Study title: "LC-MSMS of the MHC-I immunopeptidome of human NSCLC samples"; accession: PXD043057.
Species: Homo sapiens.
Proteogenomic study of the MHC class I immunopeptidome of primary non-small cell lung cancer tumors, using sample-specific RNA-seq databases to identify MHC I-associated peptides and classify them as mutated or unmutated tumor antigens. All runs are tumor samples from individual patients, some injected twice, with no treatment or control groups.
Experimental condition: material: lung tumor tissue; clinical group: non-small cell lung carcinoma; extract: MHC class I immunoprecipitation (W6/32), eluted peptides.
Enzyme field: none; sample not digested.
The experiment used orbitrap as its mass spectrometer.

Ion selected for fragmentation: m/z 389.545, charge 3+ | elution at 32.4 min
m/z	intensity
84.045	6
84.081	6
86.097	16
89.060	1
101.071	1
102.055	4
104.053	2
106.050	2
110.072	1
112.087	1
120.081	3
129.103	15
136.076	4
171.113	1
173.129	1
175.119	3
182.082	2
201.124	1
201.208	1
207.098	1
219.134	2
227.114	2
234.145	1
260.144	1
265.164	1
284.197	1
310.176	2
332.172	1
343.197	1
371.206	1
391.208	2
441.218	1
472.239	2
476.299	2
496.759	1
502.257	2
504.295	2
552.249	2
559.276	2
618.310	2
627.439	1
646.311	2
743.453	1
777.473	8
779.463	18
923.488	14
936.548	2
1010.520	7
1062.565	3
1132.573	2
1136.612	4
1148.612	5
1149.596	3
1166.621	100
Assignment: SRFLSGGMRR
Probability correct: 99%
Mods: none
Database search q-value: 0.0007
Protein: Phospholipid-transporting ATPase ABCA3 (ABCA3, Q99758)
Residues: 662-671
Protein's organism: Homo sapiens
Stretches of unproven order: S1-R2, S5-G6, G7-R9
Fragment assignments:
  86.097 immonium L/I
  104.053 immonium M
  112.087 immonium R-NH3
  120.081 immonium F
  175.119 y1
  227.114 b2-NH3
  260.144 y4^2+
  332.172 y6^2+
  391.208 b3
  476.299 a4
  496.759 b9^2+
  502.257 y4-NH3
  504.295 b4
  559.276 y5-NH3
  646.311 y6-NH3
  923.488 y8
  1062.565 y9-NH3
  1166.621 precursor